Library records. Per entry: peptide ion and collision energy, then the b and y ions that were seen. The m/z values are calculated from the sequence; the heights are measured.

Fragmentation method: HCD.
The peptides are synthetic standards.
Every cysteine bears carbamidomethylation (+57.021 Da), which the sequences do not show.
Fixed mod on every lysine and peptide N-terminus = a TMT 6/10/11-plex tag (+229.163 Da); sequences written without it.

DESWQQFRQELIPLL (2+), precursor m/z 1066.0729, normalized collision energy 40
245.186 210 y2
342.239 170 y3
345.197 450 b1
474.240 320 b2
561.272 340 b3
653.823 160 b8 2+
717.852 130 b9 2+
747.351 260 b4
782.373 999 b10 2+
838.915 380 b11 2+
875.410 340 b5
895.457 80 b12 2+
981.609 30 y8
1003.468 280 b6
1150.537 120 b7
1306.638 40 b8
1384.795 40 y11
1563.739 70 b10
1657.906 30 y13

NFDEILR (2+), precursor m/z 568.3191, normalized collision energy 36
175.119 919 y1
288.203 90 y2
344.213 180 b1
401.287 260 y3
491.282 110 b2
530.330 669 y4
606.308 779 b3
645.357 60 y5
735.351 999 b4
792.425 120 y6
848.435 529 b5
961.519 180 b6

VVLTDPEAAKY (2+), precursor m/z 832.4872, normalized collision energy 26
329.239 200 b1
428.307 170 b2
539.339 60 y2
541.391 170 b3
610.376 30 y3
642.439 90 b4
681.413 70 y4
741.950 270 b10 2+
757.466 909 b5
810.456 60 y5
907.509 999 y6
983.561 50 b7
1022.536 90 y7
1054.598 30 b8
1123.583 150 y8
1125.635 30 b9
1236.667 130 y9
1335.736 170 y10

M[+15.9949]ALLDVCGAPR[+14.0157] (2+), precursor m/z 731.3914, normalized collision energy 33
189.135 230 y1
286.187 170 y2
357.224 50 y3
377.206 220 b1
414.246 80 y4
448.243 120 b2
507.774 40 y9 2+
561.327 150 b3
574.277 110 y5
673.345 999 y6
788.372 200 y7
789.438 330 b5
888.506 90 b6
901.456 220 y8
1014.540 190 y9
1048.537 20 b7
1085.577 320 y10
1105.558 70 b8
1176.595 180 b9
1273.648 20 b10

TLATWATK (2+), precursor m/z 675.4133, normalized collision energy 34
331.218 899 b1
376.276 619 y1
444.302 799 b2
477.323 799 y2
515.339 999 b3
548.361 839 y3
616.387 959 b4
734.440 769 y4
802.466 400 b5
835.488 889 y5
873.503 529 b6
906.525 829 y6
974.551 230 b7
1019.609 549 y7

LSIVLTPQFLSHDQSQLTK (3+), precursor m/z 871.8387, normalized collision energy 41
343.254 160 b1
376.276 250 y1
430.286 300 b2
477.323 330 y2
543.370 549 b3
590.407 250 y3
593.325 70 y8 2+
636.841 20 y9 2+
642.439 999 b4
718.466 130 y4
755.523 849 b5
766.917 10 y11 2+
805.498 310 y5
840.980 40 b13 2+
856.570 919 b6
879.473 30 y13 2+
905.009 10 b14 2+
933.557 230 y6
1048.584 270 y7
1081.682 140 b8
1185.642 90 y8
1228.750 50 b9
1272.675 130 y9
1341.834 30 b10
1385.759 40 y10
1428.866 20 b11
1757.938 30 y13

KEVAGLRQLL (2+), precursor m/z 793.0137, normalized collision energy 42
132.102 130 y1
245.186 80 y2
472.302 999 b5 2+
528.845 450 b6 2+
529.346 370 y4
587.428 539 b1
606.895 979 b7 2+
642.430 80 y5
670.924 150 b8 2+
699.451 140 y6
716.471 589 b2
727.466 100 b9 2+
770.488 220 y7
815.539 270 b3
869.557 460 y8
886.576 250 b4
943.598 340 b5
998.599 180 y9
1056.682 250 b6

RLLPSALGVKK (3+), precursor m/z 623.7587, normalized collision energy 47
193.639 40 b1 2+
306.723 50 b3 2+
367.270 50 y2 2+
376.276 999 y1
386.271 609 b1
398.766 100 b5 2+
434.284 90 b6 2+
445.315 120 y4 2+
499.355 130 b2
501.857 100 y5 2+
519.337 60 b8 2+
537.376 50 y6 2+
580.892 50 y7 2+
612.439 160 b3
629.418 260 y8 2+
685.960 60 y9 2+
733.534 210 y2
747.500 70 b10 2+
796.524 110 b5
867.561 90 b6
889.624 140 y4
1037.667 50 b8
1136.735 60 b9
1257.829 70 y8

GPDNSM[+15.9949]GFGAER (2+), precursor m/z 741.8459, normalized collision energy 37
175.119 749 y1
287.192 350 b1
304.162 40 y2
375.199 40 y3
384.244 20 b2
432.220 90 y4
499.271 999 b3
579.289 60 y5
613.314 170 b4
636.310 240 y6
700.346 190 b5
847.382 40 b6
870.377 20 y8
904.403 100 b7
984.420 100 y9
1051.472 30 b8
1108.493 30 b9
1179.530 30 b10
1196.500 20 y11
1308.573 50 b11

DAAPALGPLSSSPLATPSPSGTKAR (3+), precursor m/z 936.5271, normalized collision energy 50
175.119 90 y1
246.156 20 y2
345.197 519 b1
416.234 589 b2
473.288 30 y7 2+
487.271 999 b3
516.804 10 y8 2+
565.330 10 y9 2+
584.324 240 b4
603.414 10 y3
655.361 779 b5
761.483 20 y5
768.445 230 b6
825.467 549 b7
848.515 20 y6
945.568 70 y7
1032.600 30 y8
1035.604 10 b9
1112.629 60 y21 2+
1129.653 130 y9
1230.700 10 y10
1301.737 20 y11
1511.874 20 y13